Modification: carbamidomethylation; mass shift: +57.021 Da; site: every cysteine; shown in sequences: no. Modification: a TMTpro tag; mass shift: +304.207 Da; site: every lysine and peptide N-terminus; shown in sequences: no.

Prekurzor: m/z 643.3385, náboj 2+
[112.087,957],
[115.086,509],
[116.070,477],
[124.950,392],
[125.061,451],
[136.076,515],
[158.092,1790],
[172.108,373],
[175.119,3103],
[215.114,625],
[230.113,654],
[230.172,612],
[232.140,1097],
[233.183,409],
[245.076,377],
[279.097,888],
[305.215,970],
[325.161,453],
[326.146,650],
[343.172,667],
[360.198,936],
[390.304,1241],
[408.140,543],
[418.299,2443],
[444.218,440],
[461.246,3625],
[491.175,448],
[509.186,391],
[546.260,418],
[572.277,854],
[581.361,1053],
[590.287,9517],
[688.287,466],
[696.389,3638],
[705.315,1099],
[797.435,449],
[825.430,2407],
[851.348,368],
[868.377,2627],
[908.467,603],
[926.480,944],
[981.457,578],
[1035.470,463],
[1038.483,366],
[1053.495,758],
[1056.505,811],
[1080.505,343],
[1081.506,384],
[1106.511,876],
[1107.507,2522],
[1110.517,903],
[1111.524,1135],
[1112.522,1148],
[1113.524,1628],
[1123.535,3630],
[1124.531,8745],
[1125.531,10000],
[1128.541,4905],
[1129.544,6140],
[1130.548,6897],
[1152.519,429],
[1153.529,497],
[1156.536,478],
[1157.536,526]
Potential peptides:
1. IYDETQGR 99%
PTMs: only the fixed ones
Elemental formula: C49[13C]7H89N13[15N]2O19
Calculated monoisotopic mass: 1284.6635 Da
Error: -0.8 ppm
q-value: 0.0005
Species: Homo sapiens
Neutral mass: 1284.662 Da
Stretches of unproven order: none
Fragment assignments: 590.287 (y(5)), 696.389 (b(3)), 461.246 (y(4)), 175.119 (y(1)), 868.377 (y(7)), 418.299 (b(1)), 825.430 (b(4)), 158.092 (y(1)-NH3), 390.304 (a(1)), 705.315 (y(6)), 232.140 (y(2)), 581.361 (b(2)), 305.215 (whole tag), 112.087 (imm. R-NH3), 926.480 (b(5)), 360.198 (y(3)), 572.277 (y(5)-H2O), 343.172 (y(3)-NH3), 215.114 (y(2)-NH3), 908.467 (b(5)-H2O), 408.140 (internal YDE), 136.076 (imm. Y), 688.287 (y(6)-NH3), 797.435 (a(4)), 444.218 (y(4)-NH3), 509.186 (internal YDET), 851.348 (y(7)-NH3)

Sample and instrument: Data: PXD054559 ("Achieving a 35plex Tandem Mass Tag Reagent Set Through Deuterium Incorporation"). The sample was obtained from Homo sapiens. Conditions of this sample: material: cells. The peptides result from digestion with trypsin. For these spectra the fragmentation method was HCD.